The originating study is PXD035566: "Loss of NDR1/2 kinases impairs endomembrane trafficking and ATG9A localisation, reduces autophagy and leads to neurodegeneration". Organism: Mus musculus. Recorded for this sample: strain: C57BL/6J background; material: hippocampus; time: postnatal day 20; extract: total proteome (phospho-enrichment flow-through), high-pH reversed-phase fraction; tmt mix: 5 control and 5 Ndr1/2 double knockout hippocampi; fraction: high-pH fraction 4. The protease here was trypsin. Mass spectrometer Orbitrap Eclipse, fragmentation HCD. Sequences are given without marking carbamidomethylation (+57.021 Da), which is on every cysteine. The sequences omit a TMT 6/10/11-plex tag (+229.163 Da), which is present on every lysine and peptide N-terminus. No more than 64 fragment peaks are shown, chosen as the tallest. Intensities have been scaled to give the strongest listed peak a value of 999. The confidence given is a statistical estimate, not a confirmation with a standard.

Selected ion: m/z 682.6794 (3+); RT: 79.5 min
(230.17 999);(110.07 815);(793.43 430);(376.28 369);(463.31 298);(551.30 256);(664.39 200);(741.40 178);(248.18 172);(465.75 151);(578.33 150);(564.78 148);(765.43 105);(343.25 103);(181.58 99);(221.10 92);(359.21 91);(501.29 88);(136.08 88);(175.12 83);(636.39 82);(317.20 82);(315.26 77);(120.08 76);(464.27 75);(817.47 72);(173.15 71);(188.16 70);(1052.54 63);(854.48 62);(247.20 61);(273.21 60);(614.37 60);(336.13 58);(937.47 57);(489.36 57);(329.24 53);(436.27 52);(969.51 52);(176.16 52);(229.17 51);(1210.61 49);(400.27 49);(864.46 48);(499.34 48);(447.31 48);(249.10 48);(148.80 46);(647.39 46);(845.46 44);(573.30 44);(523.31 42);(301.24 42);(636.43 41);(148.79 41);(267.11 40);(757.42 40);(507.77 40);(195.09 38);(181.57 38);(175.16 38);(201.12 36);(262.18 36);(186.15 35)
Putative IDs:
  SFSLEHM[Oxidation]DIYDSK: 0.99
Modified residues: oxidation on M7; Molecular formula: C85[13C]8H142N18[15N]2O29S; Protein match: Ectonucleotide pyrophosphatase/phosphodiesterase family member 5 (Enpp5, Q9EQG7); Position in protein: 103-115; Protein's organism: Mus musculus; Order taken from the database: none
Peak assignments:
m/z 110.07: immonium H
m/z 120.08: immonium F
m/z 136.08: immonium Y
m/z 201.12: SL internal
m/z 230.17: whole tag
m/z 249.10: EH-18 internal
m/z 267.11: EH internal
m/z 317.20: b1
m/z 376.28: y1
m/z 436.27: a2
m/z 463.31: y2
m/z 464.27: b2
m/z 465.75: b6^2
m/z 523.31: a3
m/z 551.30: b3
m/z 578.33: y3
m/z 636.39: a4
m/z 664.39: b4
m/z 741.40: y4
m/z 765.43: a5
m/z 793.43: b5
m/z 854.48: y5
m/z 969.51: y6
m/z 1052.54: y7-64